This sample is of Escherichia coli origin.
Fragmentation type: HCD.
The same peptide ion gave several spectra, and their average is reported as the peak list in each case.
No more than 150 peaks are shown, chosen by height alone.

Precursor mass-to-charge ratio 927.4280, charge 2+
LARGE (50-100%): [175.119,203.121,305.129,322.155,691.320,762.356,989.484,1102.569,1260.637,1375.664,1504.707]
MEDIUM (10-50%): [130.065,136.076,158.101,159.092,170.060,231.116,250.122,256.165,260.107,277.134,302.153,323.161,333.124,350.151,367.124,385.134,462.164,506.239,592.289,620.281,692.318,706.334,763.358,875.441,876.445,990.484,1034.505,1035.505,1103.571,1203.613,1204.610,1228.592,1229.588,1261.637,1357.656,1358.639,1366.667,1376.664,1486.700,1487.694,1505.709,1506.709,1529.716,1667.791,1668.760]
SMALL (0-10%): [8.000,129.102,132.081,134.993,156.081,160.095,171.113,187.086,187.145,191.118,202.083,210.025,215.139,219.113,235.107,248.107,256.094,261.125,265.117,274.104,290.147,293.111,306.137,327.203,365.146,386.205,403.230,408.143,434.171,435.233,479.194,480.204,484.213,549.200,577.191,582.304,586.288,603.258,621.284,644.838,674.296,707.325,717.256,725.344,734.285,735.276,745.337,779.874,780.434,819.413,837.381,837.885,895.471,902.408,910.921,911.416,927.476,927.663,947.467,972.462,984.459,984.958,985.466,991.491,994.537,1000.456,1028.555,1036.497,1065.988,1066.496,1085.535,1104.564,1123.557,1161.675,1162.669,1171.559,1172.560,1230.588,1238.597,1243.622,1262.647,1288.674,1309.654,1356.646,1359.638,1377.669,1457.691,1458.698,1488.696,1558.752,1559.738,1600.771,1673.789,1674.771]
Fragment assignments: {"322.155": "a2", "762.356": "y7", "989.484": "y9", "175.119": "y1", "1504.707": "y14", "1260.637": "y12", "691.320": "y6", "1102.569": "y10", "1375.664": "y13", "875.441": "y8", "159.092": "W immonium", "1505.709": "y14 isotope", "990.484": "y9 isotope", "1261.637": "y12 isotope", "1376.664": "y13 isotope", "350.151": "b2", "763.358": "y7 isotope", "620.281": "y5", "1203.613": "y11", "1103.571": "y10 isotope", "136.076": "Y immonium", "876.445": "y8 isotope", "1486.700": "y14-H2O", "692.318": "y6 isotope", "506.239": "y4", "323.161": "a2 isotope", "1358.639": "y13-NH3", "1487.694": "y14-H2O isotope", "1204.610": "y11 isotope", "1506.709": "y14 2nd isotope", "1357.656": "y13-H2O", "256.165": "int. LAA", "972.462": "y9-NH3", "293.111": "int. YE", "403.230": "y3", "479.194": "b3", "265.117": "int. YE-CO", "1377.669": "y13 2nd isotope", "1262.647": "y12 2nd isotope", "1243.622": "y12-NH3", "215.139": "int. TL", "408.143": "int. YED", "1085.535": "y10-NH3", "290.147": "y2", "274.104": "int. DGT", "603.258": "y5-NH3", "1104.564": "y10 2nd isotope", "256.094": "int. DGT-H2O", "621.284": "y5 isotope", "745.337": "y7-NH3", "1359.638": "y13-NH3 isotope", "1488.696": "y14-H2O 2nd isotope", "674.296": "y6-NH3", "187.145": "int. TL-CO", "991.491": "y9 2nd isotope", "386.205": "y3-NH3", "734.285": "b6-H2O", "160.095": "W immonium isotope"}
Peptide: WYEDGTLNLAANCLDR
Posterior probability: 99%
Theoretical neutral mass: 1852.8414 Da
Explained intensity: 59%
Backbone bonds with an ion: 14 of 15
Source protein: Acetyl-coenzyme A synthetase (acs, P27550)
Protein positions: 69-84
Protein's organism: Escherichia coli